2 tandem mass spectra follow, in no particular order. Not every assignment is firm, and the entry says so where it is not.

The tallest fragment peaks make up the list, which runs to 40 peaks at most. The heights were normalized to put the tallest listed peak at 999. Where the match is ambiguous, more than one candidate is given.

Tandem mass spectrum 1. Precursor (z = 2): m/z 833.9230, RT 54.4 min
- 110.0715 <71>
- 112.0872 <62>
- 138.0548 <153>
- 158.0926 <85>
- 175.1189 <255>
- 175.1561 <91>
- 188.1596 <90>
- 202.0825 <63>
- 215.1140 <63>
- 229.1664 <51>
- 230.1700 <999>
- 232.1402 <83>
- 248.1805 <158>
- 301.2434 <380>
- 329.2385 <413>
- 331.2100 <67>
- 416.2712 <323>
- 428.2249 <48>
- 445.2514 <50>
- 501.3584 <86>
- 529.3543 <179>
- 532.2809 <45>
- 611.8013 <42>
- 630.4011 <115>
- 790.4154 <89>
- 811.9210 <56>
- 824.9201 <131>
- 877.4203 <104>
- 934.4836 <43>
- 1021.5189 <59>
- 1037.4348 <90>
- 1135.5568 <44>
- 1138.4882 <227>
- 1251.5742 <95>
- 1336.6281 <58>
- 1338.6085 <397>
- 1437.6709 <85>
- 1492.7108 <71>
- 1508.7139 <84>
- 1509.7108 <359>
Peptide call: [+229.1629]-VSITC[+57.0215]SGSSNNVGR 75%
Peaks accounted for:
- y1, 175.1189
- y2, 232.1402
- y3, 331.2100
- y4, 445.2514
- y9, 877.4203
- y10, 1037.4348
- y11, 1138.4882
- y12, 1251.5742
- y13, 1338.6085
- b1, 329.2385
- b2, 416.2712
- b3, 529.3543
- b4, 630.4011
- b7, 934.4836
- b8, 1021.5189
- b11, 1336.6281
- y1-NH3, 158.0926
- y2-NH3, 215.1140
- y4-NH3, 428.2249
- a1, 301.2434
- a3, 501.3584
- prec-H2O++, 824.9201
- internal SN, 202.0825
- imm R-NH3, 112.0872
- tag ion, 230.1700

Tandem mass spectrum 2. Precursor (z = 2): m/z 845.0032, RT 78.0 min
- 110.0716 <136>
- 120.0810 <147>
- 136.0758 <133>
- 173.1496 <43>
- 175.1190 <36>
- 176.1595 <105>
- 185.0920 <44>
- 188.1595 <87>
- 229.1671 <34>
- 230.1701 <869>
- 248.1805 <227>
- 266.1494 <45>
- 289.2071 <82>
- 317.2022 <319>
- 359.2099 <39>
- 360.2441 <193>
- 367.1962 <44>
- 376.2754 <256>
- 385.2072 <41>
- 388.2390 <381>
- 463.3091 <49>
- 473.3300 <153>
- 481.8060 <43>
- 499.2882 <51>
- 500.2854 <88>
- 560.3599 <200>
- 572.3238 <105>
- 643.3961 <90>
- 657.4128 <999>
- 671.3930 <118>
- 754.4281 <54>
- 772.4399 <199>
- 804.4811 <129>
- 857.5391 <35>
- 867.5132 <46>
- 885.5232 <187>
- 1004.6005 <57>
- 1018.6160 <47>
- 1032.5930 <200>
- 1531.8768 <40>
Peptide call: [+229.1629]-SPASVTLFPPSK[+229.1629] 75%
Peaks accounted for:
- y1, 376.2754
- y2, 463.3091
- y3, 560.3599
- y4, 657.4128
- y5, 804.4811
- y7, 1018.6160
- b1, 317.2022
- b4, 572.3238
- b5, 671.3930
- b6, 772.4399
- b7, 885.5232
- b8, 1032.5930
- b6-H2O, 754.4281
- b7-H2O, 867.5132
- a1, 289.2071
- a5, 643.3961
- a8, 1004.6005
- internal PS, 185.0920
- imm F, 120.0810
- tag ion, 230.1701

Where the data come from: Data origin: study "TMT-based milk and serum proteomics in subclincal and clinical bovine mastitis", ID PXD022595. The material is from Bos taurus. BCA protein assay; 35 µg protein reduced (DTT), alkylated (IAA), acetone-precipitated, trypsin-digested; TMT sixplex labelling with pooled internal standard; DDA LC-MS/MS on Q Exactive. Experimental condition: material: serum. For digestion, trypsin was used. The peptides were measured on Q Exactive.